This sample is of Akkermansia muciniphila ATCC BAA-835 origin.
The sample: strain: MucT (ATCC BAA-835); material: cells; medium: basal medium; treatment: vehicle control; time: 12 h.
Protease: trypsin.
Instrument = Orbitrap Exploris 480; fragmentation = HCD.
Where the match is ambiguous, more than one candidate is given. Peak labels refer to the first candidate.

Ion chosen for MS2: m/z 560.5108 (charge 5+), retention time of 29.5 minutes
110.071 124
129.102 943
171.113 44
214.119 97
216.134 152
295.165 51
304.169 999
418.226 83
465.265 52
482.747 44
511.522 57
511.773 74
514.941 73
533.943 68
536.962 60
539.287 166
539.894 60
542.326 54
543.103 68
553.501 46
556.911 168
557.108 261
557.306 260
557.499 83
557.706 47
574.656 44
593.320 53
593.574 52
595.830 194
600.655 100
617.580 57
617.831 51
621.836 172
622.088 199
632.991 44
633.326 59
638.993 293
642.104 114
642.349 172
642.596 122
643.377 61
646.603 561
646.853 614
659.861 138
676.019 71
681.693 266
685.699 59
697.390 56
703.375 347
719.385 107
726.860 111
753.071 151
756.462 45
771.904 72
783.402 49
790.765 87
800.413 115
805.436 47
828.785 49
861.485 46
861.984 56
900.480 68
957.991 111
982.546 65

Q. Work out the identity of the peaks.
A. 110.07 -> imm. H, 171.11 -> int(LG), 214.12 -> int(VN), 216.13 -> b2, 295.17 -> y4-H2O²⁺, 304.17 -> y4²⁺, 418.23 -> y6²⁺, 465.27 -> b13³⁺, 482.75 -> y7²⁺, 514.94 -> y12³⁺, 533.94 -> y13³⁺, 536.96 -> b15³⁺, 539.29 -> y8²⁺, 542.33 -> b5, 543.10 -> y23⁵⁺, 556.91 -> precursor-H2O⁵⁺, 557.11 -> precursor-NH3⁵⁺, 557.31 -> precursor-NH3⁵⁺ isotope, 574.66 -> b16³⁺, 595.83 -> y9²⁺, 600.66 -> y15³⁺, 638.99 -> y16³⁺, 643.38 -> b6, 659.86 -> y10²⁺, 681.69 -> y17³⁺, 697.39 -> b13²⁺, 703.38 -> y11²⁺, 719.39 -> y18³⁺, 753.07 -> y19³⁺, 756.46 -> b7, 771.90 -> y12²⁺, 790.77 -> y20³⁺, 800.41 -> y13²⁺, 828.79 -> y21³⁺, 861.49 -> b16²⁺, 861.98 -> b16²⁺ isotope, 900.48 -> y15²⁺, 957.99 -> y16²⁺, 982.55 -> b18²⁺

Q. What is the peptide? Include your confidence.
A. SKVNLTIKDSLGHSQILELDERFR, probability 99%